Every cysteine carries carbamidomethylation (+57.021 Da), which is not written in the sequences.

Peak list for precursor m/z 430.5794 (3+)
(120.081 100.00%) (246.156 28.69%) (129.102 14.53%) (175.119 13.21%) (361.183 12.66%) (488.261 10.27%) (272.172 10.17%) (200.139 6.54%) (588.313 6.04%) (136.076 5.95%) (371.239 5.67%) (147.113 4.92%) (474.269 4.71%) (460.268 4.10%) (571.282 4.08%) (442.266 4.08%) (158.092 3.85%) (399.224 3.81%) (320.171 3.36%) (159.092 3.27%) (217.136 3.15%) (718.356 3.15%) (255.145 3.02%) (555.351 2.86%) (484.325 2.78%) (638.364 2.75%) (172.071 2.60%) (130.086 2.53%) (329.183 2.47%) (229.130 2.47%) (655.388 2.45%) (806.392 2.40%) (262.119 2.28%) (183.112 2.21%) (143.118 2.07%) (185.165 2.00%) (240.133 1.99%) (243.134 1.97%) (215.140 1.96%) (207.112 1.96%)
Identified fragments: 175.119: y1 +R | 246.156: y2 +A | 361.183: y3 +D | 474.269: y4 +I | 588.313: y5 +N | 200.139: b2 +AK | 329.183: b3 +E | 442.266: b4 +I | 555.351: b5 +L | 158.092: y1-17 | 229.130: y2-17 | 571.282: y5-17 | 718.356: y6-17 | 183.112: b2-17 | 215.140: internal EI-28 | 243.134: internal EI | 262.119: internal FN | 120.081: imm F
Top hit: AKEILFNIDAR
How sure: 0.99
Could also be: nothing close
Molecular formula: C58H96N16O17
Theoretical neutral mass: 1288.7139 Da
Mass error: +1.9 ppm
Matched intensity: 68%
Backbone bonds with an ion: 9 of 10
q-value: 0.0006
Residues the ladder does not order: A1-K2
Probable second peptide in the scan: RYPAFGNLVPR, 3+, precursor 430.58. Ions: 272.172: y2 | 320.171: b2 | 371.239: y3 | 484.325: y4 | 488.261: b4 | 655.388: y6 | 806.392: b7

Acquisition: Proteins were proteolysed with trypsin. Peptides were fragmented with HCD and the spectra were recorded on Q Exactive HF.